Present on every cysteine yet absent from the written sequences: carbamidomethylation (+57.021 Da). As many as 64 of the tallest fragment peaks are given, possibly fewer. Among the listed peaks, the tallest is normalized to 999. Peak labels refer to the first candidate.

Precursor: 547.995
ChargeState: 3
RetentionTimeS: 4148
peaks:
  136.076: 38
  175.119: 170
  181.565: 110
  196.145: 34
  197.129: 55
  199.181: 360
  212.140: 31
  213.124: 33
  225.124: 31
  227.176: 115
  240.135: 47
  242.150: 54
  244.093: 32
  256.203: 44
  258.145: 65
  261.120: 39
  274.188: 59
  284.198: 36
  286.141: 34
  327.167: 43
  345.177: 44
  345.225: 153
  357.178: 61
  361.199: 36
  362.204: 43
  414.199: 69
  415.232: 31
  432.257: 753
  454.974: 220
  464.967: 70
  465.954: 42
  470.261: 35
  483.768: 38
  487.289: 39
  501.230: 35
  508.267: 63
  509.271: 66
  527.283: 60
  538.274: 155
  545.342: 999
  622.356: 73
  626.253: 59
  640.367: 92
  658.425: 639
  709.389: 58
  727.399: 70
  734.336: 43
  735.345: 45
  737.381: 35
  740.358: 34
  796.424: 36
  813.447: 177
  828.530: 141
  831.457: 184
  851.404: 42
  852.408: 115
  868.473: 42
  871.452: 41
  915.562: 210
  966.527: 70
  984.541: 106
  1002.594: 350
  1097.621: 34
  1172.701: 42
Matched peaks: {"y1": 175.119, "a2": 199.181, "b2": 227.176, "internal K[Acetyl]S-H2O": 240.135, "internal AK[Acetyl]": 242.150, "internal GDA": 244.093, "a3": 256.203, "internal K[Acetyl]S": 258.145, "y2": 274.188, "b3": 284.198, "internal LGD": 286.141, "internal K[Acetyl]SS-H2O": 327.167, "internal K[Acetyl]SS": 345.177, "y3": 345.225, "internal DAK[Acetyl]": 357.178, "internal GDAK[Acetyl]": 414.199, "y4-NH3": 415.232, "y4": 432.257, "b5": 470.261, "b9-H2O++": 483.768, "y5": 545.342, "b6-H2O": 622.356, "b6": 640.367, "y6": 658.425, "b7-H2O": 709.389, "b7": 727.399, "b8-H2O": 796.424, "y7": 828.530, "y8": 915.562, "b9-H2O": 966.527, "b9": 984.541, "y9": 1002.594, "b10": 1097.621, "y10": 1172.701}
Interpretation: LLGDAK[Acetyl]SSK[Acetyl]ILSAVR
ID confidence: 90%
Mods: acetylation on K6 and acetylation on K9; Backbone bonds with an ion: 12 of 14; Protein match: Guanosine-diphosphatase (GDA1, P32621); Observed mass: 1640.963 Da

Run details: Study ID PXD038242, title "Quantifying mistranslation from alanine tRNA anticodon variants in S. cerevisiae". Source species: Saccharomyces cerevisiae. The study measures how much alanine is wrongly incorporated into yeast proteins when cells express one of 57 alanine tRNAs with altered anticodons. Each strain carries a single-copy plasmid with one tRNA variant under doxycycline induction, and the proteome is analysed by LC-MS/MS to detect substitutions of the codon-specified amino acid by alanine. Experimental condition: material: cells; medium: medium lacking leucine and uracil. Protein digestion was performed with trypsin. Measured on Orbitrap Eclipse (HCD).